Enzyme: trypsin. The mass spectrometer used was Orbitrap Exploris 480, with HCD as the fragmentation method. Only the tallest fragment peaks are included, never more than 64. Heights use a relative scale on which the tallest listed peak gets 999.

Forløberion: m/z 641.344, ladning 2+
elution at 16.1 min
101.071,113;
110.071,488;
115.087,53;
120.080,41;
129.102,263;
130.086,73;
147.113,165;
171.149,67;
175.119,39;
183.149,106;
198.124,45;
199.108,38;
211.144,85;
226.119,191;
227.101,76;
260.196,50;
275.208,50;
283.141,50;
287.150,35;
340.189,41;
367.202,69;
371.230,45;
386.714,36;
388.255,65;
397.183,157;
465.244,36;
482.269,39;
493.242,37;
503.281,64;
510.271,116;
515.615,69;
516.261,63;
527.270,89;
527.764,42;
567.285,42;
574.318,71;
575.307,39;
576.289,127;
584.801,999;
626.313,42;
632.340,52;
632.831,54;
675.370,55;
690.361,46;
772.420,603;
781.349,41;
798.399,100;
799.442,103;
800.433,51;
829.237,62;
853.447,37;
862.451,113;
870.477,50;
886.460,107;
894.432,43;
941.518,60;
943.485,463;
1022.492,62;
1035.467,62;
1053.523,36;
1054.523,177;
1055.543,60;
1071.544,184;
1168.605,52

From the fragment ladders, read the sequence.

The precursor m/z of 641.344 at charge 2+ translates to a neutral mass of 1280.673 Da.

y ladder from the C-terminus, baseline water + proton = 19.018:
y1 147.113: +128.095 = K
y2 260.196: +113.083 = L/I
y3 388.255: +128.059 = Q
y4 503.281: +115.026 = D
y5 574.318: +71.037 = A
y6 675.370: +101.052 = T
y7 772.420: +97.050 = P
y8 886.460: +114.040 = N
y9 943.485: +57.025 = G
y10 1071.544: +128.059 = Q
y11 1168.605: +97.061 = P
MH+ - last y ion: 113.08 = L/I

b ladder from the N-terminus, baseline proton = 1.007:
b2 211.144: +210.137 = a gap that could be L/I + P
b? 510.271: +299.127 = a gap, not read here
b? 894.432: +384.161 = a gap, not read here
b? 1022.492: +128.060 = Q
Mass difference, last b ion to MH+ minus H2O: 241.18 = a gap that could be K + L/I

The peptide comes out as LPQGNPTADQLK, calculated mass 1280.672 Da. Telling L from I takes more than these masses.

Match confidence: 0.99
Annotated peaks: imm. Q = 101.07, y1-H2O = 129.10, y1-NH3 = 130.09, y1 = 147.11, a2 = 183.15, int. PQ-CO = 198.12, int. PT = 199.11, b2 = 211.14, int. PQ = 226.12, y2 = 260.20, int. PQG = 283.14, y3-NH3 = 371.23, y7²⁺ = 386.71, y3 = 388.26, int. PQGN = 397.18, a5 = 482.27, b5-NH3 = 493.24, y4 = 503.28, b5 = 510.27, y10-H2O²⁺ = 527.27, y10-NH3²⁺ = 527.76, y5 = 574.32, y11-NH3²⁺ = 576.29, y11²⁺ = 584.80, int. PTADQL = 626.31, precursor-H2O²⁺ = 632.34, precursor-NH3²⁺ = 632.83, y6 = 675.37, b7-H2O = 690.36, y7 = 772.42, y8 = 886.46, b9 = 894.43, y9 = 943.49, b10 = 1022.49, y10-H2O = 1053.52, y10-NH3 = 1054.52, y10 = 1071.54, y11 = 1168.61